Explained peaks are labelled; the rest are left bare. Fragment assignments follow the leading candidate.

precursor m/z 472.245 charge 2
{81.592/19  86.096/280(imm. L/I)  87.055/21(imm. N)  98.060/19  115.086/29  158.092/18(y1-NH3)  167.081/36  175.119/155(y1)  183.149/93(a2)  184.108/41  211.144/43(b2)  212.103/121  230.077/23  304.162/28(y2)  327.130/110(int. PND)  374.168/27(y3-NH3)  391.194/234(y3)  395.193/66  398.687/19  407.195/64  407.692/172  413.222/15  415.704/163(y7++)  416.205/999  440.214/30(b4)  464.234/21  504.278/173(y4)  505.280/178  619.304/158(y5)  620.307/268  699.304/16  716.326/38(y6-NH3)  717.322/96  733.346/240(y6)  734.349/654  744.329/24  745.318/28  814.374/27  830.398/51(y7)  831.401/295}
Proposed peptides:
1) LPNDISER | 0.99
Mods: none
Calculated monoisotopic mass: 942.4771 Da
Intensity explained: 37%
Source protein: Uridine kinase-like protein 4 (UKL4, O65583)
Protein positions: 374-381
Organism: Arabidopsis thaliana
Observed mass: 942.475 Da

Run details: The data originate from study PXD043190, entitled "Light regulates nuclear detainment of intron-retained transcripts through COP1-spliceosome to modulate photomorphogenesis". The analysed material came from Arabidopsis thaliana. Conditions of this sample: genotype: DCS3 overexpression (HA tag); treatment: immunoprecipitation bait DCS3 (HA tag). Protein digestion was performed with trypsin. Measured on Orbitrap Fusion (HCD).